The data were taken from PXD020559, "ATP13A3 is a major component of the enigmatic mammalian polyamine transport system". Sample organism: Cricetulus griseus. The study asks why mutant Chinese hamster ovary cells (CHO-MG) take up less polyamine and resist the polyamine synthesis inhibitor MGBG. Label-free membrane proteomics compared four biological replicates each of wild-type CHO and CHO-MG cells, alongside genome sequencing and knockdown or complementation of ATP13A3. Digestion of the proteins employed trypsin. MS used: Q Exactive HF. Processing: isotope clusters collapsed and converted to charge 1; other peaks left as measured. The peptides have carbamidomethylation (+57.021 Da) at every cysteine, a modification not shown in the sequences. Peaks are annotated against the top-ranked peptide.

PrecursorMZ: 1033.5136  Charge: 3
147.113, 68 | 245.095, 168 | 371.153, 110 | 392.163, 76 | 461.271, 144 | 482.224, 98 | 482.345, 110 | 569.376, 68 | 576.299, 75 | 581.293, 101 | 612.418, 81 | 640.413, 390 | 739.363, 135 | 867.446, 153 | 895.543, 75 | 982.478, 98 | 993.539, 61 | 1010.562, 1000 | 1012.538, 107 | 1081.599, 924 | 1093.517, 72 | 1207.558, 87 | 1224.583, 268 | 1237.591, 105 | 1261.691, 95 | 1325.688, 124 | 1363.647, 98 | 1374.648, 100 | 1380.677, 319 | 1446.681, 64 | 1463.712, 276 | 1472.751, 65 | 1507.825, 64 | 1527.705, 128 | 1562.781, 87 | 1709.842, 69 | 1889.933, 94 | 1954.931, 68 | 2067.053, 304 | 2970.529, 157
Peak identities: 147.113 (y1), 461.271 (y4), 576.299 (y5), 739.363 (y6), 982.478 (y8), 1224.583 (y10), 1380.677 (y12), 1527.705 (y13), 482.345 (b4), 569.376 (b5), 640.413 (b6), 895.543 (b9), 1010.562 (b10), 1081.599 (b11), 1325.688 (b13), 1472.751 (b14), 1093.517 (y9-NH3), 1207.558 (y10-NH3), 1363.647 (y12-NH3), 1463.712 (y13-CH4SO), 1562.781 (y14-CH4SO), 1709.842 (y15-CH4SO), 993.539 (b10-NH3), 1261.691 (b13-CH4SO), 1507.825 (b15-CH4SO), 612.418 (a6), 245.095 (PM[+15.9949] internal), 371.153 (PSAD internal), 392.163 (PM[+15.9949]F internal)
Putative peptide: RVIISAPSADAPM[+15.9949]FVM[+15.9949]GVNQDKYDNSLK, probability 0.99
Mods: oxidation on M13 and oxidation on M16 | Calculated monoisotopic mass: 3097.5213 Da | Share of listed intensity explained: 80% | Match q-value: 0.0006 | Residues whose order the peaks leave open: R1-I4, P7-A9, P12-M13, G17-V18, N19-Q20, D21-K22, N25-L27